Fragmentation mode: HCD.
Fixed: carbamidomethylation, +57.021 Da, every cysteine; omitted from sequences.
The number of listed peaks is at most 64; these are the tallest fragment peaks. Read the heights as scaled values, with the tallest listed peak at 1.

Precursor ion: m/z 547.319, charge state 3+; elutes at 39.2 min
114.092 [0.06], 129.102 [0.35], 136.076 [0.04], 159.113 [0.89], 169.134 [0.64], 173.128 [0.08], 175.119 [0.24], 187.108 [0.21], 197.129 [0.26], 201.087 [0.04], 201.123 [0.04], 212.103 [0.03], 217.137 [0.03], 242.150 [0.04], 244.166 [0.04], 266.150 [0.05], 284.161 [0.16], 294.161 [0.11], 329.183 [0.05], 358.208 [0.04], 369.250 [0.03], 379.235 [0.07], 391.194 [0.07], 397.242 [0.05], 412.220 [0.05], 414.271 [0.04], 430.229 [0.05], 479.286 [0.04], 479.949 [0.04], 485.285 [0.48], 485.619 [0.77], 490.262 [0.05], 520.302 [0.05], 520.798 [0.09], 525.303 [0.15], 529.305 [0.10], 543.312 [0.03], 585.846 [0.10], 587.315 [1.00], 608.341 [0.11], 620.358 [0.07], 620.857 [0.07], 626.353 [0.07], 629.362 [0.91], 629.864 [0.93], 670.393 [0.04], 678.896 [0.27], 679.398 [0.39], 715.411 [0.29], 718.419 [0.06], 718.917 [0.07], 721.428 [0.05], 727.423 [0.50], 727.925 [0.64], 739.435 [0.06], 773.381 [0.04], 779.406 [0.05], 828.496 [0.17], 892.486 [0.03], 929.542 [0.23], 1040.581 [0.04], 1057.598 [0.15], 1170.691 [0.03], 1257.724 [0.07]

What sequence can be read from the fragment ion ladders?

Precursor m/z 547.319 at 3+ works out to 1638.935 Da neutral mass.

y ladder, starting at 19.018 for water plus a proton, read from the C-terminus:
y1 175.119: +156.101 = R
y3 391.194: +216.075 = maybe D + T, or E + S; order not shown
y4 490.262: +99.068 = V
y5 587.315: +97.053 = P
y6 715.411: +128.096 = K
y7 828.496: +113.085 = L/I
y8 929.542: +101.046 = T
y9 1057.598: +128.056 = Q
y10 1170.691: +113.093 = L/I
y11 1257.724: +87.033 = S
Last y ion to whole peptide (MH+): 382.22 = an unread stretch

b ladder from the N-terminus, baseline proton = 1.007:
b2 187.108: +186.101 = maybe S + V; order not shown
b3 284.161: +97.053 = P

Between the cleavages of b 284.161 and y 1257.724, by the precursor mass: 99.06 = V

These singly charged ions give only part of the sequence: <186.101>PVSLQTLKPV<216.075>R. L = Leu or Ile.

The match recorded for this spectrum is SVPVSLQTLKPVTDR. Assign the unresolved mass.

The gap of 186.101 is SV, calculated 186.100.
The gap of 216.075 is TD, calculated 216.075.
Peptide mass: 1638.930 Da (calculated).

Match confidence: 0.99
Assignments:
  159.113 a2
  169.134 internal VP-CO
  173.128 internal SL-CO
  175.119 y1
  187.108 b2
  197.129 internal VP
  201.123 internal SL
  242.150 internal LQ
  266.150 b3-H2O
  284.161 b3
  294.161 y5 2+
  329.183 internal SLQ
  358.208 y6 2+
  391.194 y3
  397.242 internal PVSL
  430.229 internal SLQT
  485.285 y13 3+
  485.619 y13 3+ isotope
  490.262 y4
  520.302 y9-H2O 2+
  525.303 internal PVSLQ
  529.305 y9 2+
  585.846 y10 2+
  587.315 y5
  620.358 y11-H2O 2+
  620.857 y11-H2O 2+ isotope
  626.353 internal PVSLQT
  629.362 y11 2+
  629.864 y11 2+ isotope
  678.896 y12 2+
  679.398 y12 2+ isotope
  715.411 y6
  718.419 y13-H2O 2+
  718.917 y13-NH3 2+
  727.423 y13 2+
  727.925 y13 2+ isotope
  828.496 y7
  929.542 y8
  1040.581 y9-NH3
  1057.598 y9
  1170.691 y10
  1257.724 y11